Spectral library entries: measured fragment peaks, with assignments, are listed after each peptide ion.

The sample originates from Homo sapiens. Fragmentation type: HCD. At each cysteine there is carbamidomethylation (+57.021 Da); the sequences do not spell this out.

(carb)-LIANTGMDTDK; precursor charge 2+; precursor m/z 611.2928
(120.081 14%)
(129.102 100%) a1
(130.086 19%) y1-NH3
(136.076 80%)
(143.118 13%)
(147.113 42%) y1
(157.097 66%) b1
(175.119 17%)
(181.097 14%)
(183.149 16%)
(199.181 40%)
(203.103 16%)
(211.144 12%)
(217.133 10%)
(221.084 15%)
(227.175 22%)
(231.097 14%)
(235.107 43%)
(235.119 12%)
(237.123 22%)
(237.134 18%)
(244.093 14%)
(244.166 26%)
(246.181 12%)
(251.150 22%)
(262.140 15%) y2
(263.104 18%)
(270.181 52%) b2
(272.161 15%)
(273.119 10%) int NTG
(281.050 12%)
(285.009 11%)
(292.129 22%)
(294.156 45%)
(301.114 11%)
(303.203 13%)
(320.124 17%)
(341.218 15%) b3
(350.219 16%)
(355.070 70%)
(363.187 31%) y3
(393.225 19%)
(414.198 11%)
(418.230 44%)
(478.216 27%) y4
(531.313 20%)
(609.257 13%) y5
(644.397 17%)
(651.313 11%)
(666.276 33%) y6
(743.467 23%)
(749.317 13%) y7-H2O
(767.325 31%) y7
(772.447 15%)
(786.417 20%)
(791.397 12%)
(846.458 28%)
(863.358 22%) y8-H2O
(864.335 15%) y8-NH3
(881.368 34%) y8
(934.395 41%) y9-H2O
(935.385 14%) y9-NH3
(952.406 49%) y9
(1065.481 15%) y10
Chance of being right: 0.99